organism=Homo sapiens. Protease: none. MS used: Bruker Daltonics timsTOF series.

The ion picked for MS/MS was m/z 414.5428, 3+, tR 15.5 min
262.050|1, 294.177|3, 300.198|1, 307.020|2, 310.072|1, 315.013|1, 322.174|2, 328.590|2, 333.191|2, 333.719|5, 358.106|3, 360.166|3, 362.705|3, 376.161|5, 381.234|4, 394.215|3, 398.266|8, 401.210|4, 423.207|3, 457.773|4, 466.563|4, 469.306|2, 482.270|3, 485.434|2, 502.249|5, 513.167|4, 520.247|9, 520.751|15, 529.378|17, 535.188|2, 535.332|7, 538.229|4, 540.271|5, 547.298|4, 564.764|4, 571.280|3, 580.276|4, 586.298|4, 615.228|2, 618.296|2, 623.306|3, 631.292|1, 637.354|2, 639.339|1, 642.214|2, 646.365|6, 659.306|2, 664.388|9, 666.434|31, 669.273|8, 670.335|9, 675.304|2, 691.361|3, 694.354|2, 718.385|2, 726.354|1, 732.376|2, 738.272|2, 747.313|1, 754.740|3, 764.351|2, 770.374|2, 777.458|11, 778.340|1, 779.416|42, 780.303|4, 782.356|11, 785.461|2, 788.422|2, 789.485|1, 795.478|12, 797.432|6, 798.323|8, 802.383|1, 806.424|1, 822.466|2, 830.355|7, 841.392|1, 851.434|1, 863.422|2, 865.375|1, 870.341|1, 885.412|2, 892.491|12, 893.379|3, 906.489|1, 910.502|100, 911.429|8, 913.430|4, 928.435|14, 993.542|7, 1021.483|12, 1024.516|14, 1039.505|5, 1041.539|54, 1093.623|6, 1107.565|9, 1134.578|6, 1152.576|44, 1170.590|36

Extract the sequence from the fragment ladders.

Precursor m/z 414.5428, charge 3+, neutral mass 1240.607 Da.

Reading from the C-terminal end, the y series starts at water plus a proton (19.018):
y 529.378: +510.360 = an open gap
y 666.434: +137.056 = H
y 795.478: +129.044 = E
y 910.502: +115.024 = D
y 1041.539: +131.037 = M
y 1170.590: +129.051 = E
Delta mass, final y ion to intact peptide (MH+): 71.02 = A

The steps fix AEMDEH<510.360>, where a mass stands for residues that they leave open.

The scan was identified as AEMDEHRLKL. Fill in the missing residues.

Gap 510.360 -> RLKL (510.364)
Whole peptide: calculated 1240.623 Da, measured 1240.607.

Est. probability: 99%
Peak annotations: 333.719 [y5^2]; 423.207 [EHR internal]; 513.167 [MDEH internal]; 529.378 [y4]; 538.229 [DEHR internal]; 666.434 [y5]; 777.458 [y6-H2O]; 795.478 [y6]; 892.491 [y7-H2O]; 910.502 [y7]; 1024.516 [y8-NH3]; 1041.539 [y8]; 1152.576 [y9-H2O]; 1170.590 [y9]